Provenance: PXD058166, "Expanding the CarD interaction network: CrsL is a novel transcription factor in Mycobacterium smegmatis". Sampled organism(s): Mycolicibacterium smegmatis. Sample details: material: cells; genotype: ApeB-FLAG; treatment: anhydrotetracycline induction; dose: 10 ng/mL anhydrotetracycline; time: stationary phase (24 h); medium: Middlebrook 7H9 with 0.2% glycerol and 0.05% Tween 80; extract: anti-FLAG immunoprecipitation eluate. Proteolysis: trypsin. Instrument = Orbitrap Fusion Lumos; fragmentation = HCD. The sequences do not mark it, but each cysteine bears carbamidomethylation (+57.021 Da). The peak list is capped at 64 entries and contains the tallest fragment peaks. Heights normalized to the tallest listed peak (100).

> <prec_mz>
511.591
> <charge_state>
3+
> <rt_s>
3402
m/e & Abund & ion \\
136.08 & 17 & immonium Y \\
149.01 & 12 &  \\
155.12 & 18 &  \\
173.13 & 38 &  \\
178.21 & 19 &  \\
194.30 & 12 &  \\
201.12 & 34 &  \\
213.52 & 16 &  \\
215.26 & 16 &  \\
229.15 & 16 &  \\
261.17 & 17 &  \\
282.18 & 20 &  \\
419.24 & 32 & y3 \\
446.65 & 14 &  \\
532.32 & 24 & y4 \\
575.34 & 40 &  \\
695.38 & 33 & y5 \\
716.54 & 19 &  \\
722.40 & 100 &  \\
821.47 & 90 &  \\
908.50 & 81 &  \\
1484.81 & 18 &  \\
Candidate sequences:
1) QM(+15.99)ISSFQYLFPR (high, 90%)
Matched intensity: 15% | Cleavages seen: 3 of 11 | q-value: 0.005 | Observed mass: 1531.751 Da | Residues the ladder does not order: Q1-Q7, F10-R12